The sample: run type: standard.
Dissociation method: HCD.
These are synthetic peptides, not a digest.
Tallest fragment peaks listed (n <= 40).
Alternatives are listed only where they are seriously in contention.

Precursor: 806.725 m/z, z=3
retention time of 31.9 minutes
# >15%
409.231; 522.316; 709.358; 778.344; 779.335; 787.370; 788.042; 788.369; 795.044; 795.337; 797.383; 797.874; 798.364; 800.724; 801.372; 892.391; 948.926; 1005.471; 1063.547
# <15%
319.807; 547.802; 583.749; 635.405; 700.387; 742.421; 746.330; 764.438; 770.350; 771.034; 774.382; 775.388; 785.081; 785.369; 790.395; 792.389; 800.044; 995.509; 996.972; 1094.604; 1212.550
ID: EYPC[Carbamidomethyl]RFQNASATTQEIIPHR [90%]
PTMs: carbamidomethylation on C4
Calculated mass: 2417.1546 Da
Intensity explained: 38%
Bond coverage: 7 of 19
Residues the ladder does not order: E1-Y2, P3-A9, S10-A11, T12-Q14, P18-R20
Peak labels:
  409.231 y3+
  522.316 y4+
  635.405 y5+
  764.438 y6+
  1094.604 y9+
  547.802 y9++
  1063.547 y18++
  709.358 y18+++
  583.749 b9++
  892.391 b15++
  948.926 b16++
  1005.471 b17++
  996.972 b17-NH3++
  800.724 parent-H2O+++